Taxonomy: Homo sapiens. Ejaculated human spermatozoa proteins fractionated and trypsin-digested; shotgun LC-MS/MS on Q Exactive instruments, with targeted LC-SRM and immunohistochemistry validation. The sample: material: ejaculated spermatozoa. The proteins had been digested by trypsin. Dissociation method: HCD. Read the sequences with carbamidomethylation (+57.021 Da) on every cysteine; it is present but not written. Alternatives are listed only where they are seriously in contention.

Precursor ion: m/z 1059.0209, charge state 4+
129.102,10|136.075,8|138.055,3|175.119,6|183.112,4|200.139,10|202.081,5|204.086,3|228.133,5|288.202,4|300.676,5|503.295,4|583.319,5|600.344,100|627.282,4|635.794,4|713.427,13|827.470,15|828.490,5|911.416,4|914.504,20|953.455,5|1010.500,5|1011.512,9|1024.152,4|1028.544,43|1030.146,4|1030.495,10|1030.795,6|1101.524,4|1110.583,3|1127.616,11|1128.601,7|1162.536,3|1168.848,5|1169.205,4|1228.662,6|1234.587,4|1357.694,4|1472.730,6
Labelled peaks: 136.075 Imm-Y, 175.119 y1, 200.139 a2, 202.081 internal NS, 228.133 b2, 288.202 y2, 300.676 y5^2+, 503.295 y4, 583.319 y5-NH3, 600.344 y5, 627.282 b11-NH3^2+, 635.794 b11^2+, 713.427 y6, 827.470 y7, 914.504 y8, 1011.512 y9-NH3, 1028.544 y9, 1110.583 y10-NH3, 1127.616 y10, 1228.662 y11, 1234.587 b21-NH3^2+, 1357.694 y12, 1472.730 y13
Proposed sequence: QVKDN[Deamidated]ENVVNEYSSELEKHQLYIDETVNSNIPTNLR, tentative; else QVKDNEN[Deamidated]VVNEYSSELEKHQLYIDETVNSNIPTNLR, doubtful; else QVKDNENVVN[Deamidated]EYSSELEKHQLYIDETVNSNIPTNLR, doubtful
Same sequence; the site is what is uncertain.
Species: Homo sapiens